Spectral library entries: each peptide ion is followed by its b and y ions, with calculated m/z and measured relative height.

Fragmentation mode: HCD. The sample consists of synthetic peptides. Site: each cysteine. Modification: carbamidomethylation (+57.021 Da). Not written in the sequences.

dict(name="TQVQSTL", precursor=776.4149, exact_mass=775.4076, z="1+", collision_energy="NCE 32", ions={230.114: (100, "b2"), 233.150: (6, "y2"), 320.182: (5, "y3"), 329.182: (41, "b3"), 448.240: (6, "y4"), 457.241: (8, "b4"), 544.273: (4, "b5"), 547.309: (3, "y5")})

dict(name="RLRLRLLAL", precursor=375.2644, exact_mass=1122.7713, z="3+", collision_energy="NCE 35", ions={132.102: (100, "y1"), 203.139: (25, "y2"), 213.650: (18, "b3 2+"), 270.192: (45, "b2"), 348.243: (27, "b5 2+"), 404.785: (20, "b6 2+"), 427.800: (14, "y7 2+"), 461.327: (34, "b7 2+"), 484.342: (14, "y8 2+"), 496.846: (9, "b8 2+"), 539.378: (7, "b4"), 585.408: (11, "y5"), 698.492: (9, "y6")})

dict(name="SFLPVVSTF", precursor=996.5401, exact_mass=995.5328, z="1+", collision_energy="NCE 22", ions={235.108: (2, "b2"), 348.192: (7, "b3"), 445.245: (6, "b4"), 453.234: (4, "y4"), 544.313: (27, "b5"), 643.381: (67, "b6"), 649.356: (100, "y6"), 730.413: (22, "b7"), 762.440: (13, "y7"), 831.461: (15, "b8")})

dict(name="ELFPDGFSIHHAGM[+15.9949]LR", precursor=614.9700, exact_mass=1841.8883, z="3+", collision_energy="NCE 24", ions={243.134: (19, "b2"), 350.682: (2, "y6 2+"), 390.202: (4, "b3"), 419.211: (2, "y7 2+"), 519.269: (5, "y9 2+"), 563.297: (2, "y5"), 621.314: (11, "y11 2+"), 678.828: (9, "y12 2+"), 700.356: (2, "y6"), 727.354: (100, "y13 2+"), 800.888: (23, "y14 2+"), 837.415: (2, "y7")})

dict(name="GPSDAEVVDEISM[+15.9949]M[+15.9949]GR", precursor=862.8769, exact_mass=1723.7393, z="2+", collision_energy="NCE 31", ions={155.081: (31, "b2"), 175.119: (28, "y1"), 232.140: (19, "y2"), 242.114: (23, "b3"), 357.140: (58, "b4"), 428.178: (18, "b5"), 557.220: (42, "b6"), 613.243: (36, "y5"), 656.289: (53, "b7"), 726.327: (21, "y6"), 755.357: (32, "b8"), 855.370: (31, "y7"), 970.397: (71, "y8"), 1069.465: (100, "y9"), 1168.534: (59, "y10"), 1297.576: (28, "y11"), 1368.613: (24, "y12")})

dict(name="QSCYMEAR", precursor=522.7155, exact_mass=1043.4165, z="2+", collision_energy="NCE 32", ions={175.119: (32, "y1"), 216.098: (11, "b2"), 246.156: (66, "y2"), 335.155: (2, "y5 2+"), 375.199: (54, "y3"), 376.129: (4, "b3"), 415.170: (9, "y6 2+"), 458.686: (1, "y7 2+"), 506.239: (100, "y4"), 669.302: (88, "y5"), 829.333: (56, "y6"), 916.365: (26, "y7")})

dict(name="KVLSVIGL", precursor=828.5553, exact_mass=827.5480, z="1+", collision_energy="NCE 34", ions={132.102: (2, "y1"), 189.123: (5, "y2"), 228.171: (13, "b2"), 302.207: (22, "y3"), 341.255: (48, "b3"), 401.276: (2, "y4"), 428.287: (28, "b4"), 488.308: (2, "y5"), 527.355: (100, "b5"), 601.392: (3, "y6"), 640.439: (56, "b6"), 697.461: (12, "b7")})